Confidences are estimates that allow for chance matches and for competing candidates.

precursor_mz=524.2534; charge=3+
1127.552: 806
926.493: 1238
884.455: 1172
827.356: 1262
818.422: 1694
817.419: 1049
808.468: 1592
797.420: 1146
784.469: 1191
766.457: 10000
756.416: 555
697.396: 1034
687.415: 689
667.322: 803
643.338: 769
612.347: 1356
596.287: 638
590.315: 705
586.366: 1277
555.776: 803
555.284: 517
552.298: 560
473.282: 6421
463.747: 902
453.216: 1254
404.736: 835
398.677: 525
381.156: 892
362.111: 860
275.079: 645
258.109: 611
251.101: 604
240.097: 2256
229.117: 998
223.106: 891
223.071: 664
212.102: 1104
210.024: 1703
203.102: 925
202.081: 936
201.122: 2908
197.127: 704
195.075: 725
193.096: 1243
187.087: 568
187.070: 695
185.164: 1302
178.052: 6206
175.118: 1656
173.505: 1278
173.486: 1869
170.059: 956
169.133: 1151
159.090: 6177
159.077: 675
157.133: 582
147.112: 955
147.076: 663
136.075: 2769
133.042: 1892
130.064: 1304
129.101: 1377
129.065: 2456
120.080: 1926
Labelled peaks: -
Candidates: none found

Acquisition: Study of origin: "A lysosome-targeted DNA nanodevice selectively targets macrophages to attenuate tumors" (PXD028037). Taxon: Mus musculus. Digestion protease: trypsin. MS instrument: Orbitrap Fusion Lumos | fragmentation: HCD.